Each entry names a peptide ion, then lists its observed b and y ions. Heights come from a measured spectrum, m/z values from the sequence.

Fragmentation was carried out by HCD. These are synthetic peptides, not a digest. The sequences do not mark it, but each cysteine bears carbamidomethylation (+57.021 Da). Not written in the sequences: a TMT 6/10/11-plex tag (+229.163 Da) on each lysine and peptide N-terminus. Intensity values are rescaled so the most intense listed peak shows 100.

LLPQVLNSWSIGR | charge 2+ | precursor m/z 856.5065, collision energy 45
175.119 -- 19 [y1]
232.140 -- 8 [y2]
343.254 -- 100 [b1]
345.224 -- 6 [y3]
432.257 -- 8 [y4]
456.338 -- 38 [b2]
553.391 -- 1 [b3]
618.336 -- 6 [y5]
681.450 -- 17 [b4]
705.368 -- 5 [y6]
780.518 -- 7 [b5]
819.411 -- 4 [y7]
893.602 -- 2 [b6]
932.495 -- 5 [y8]
1031.563 -- 3 [y9]
1159.622 -- 2 [y10]
1256.675 -- 10 [y11]
1369.759 -- 2 [y12]

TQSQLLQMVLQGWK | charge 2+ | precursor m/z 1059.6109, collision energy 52
331.218 -- 72 [b1]
376.276 -- 36 [y1]
459.276 -- 63 [b2]
546.308 -- 59 [b3]
562.355 -- 8 [y2]
619.377 -- 9 [y3]
674.367 -- 100 [b4]
747.435 -- 2 [y4]
787.451 -- 44 [b5]
900.535 -- 18 [b6]
1028.594 -- 8 [b7]

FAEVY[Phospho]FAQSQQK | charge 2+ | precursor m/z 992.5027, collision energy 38
376.276 -- 93 [y1]
377.239 -- 71 [b1]
448.276 -- 58 [b2]
504.334 -- 49 [y2]
577.318 -- 100 [b3]
632.393 -- 24 [y3]
676.387 -- 62 [b4]
719.425 -- 47 [y4]
847.484 -- 21 [y5]
918.521 -- 27 [y6]
919.416 -- 35 [b5]
1065.589 -- 29 [y7]
1066.485 -- 20 [b6]
1137.522 -- 17 [b7]
1265.581 -- 11 [b8]
1308.619 -- 10 [y8]
1407.687 -- 10 [y9]
1607.767 -- 8 [y11]
1608.730 -- 9 [b11]

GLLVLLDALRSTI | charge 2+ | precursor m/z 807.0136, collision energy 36
233.150 -- 5 [y2]
287.192 -- 31 [b1]
400.276 -- 59 [b2]
513.360 -- 72 [b3]
612.428 -- 68 [b4]
647.426 -- 41 [b10++]
660.404 -- 100 [y6]
725.512 -- 49 [b5]
741.466 -- 7 [b12++]
775.431 -- 17 [y7]
838.596 -- 12 [b6]
888.515 -- 19 [y8]
953.623 -- 53 [b7]
1001.599 -- 15 [y9]
1024.660 -- 13 [b8]
1100.667 -- 13 [y10]
1213.751 -- 12 [y11]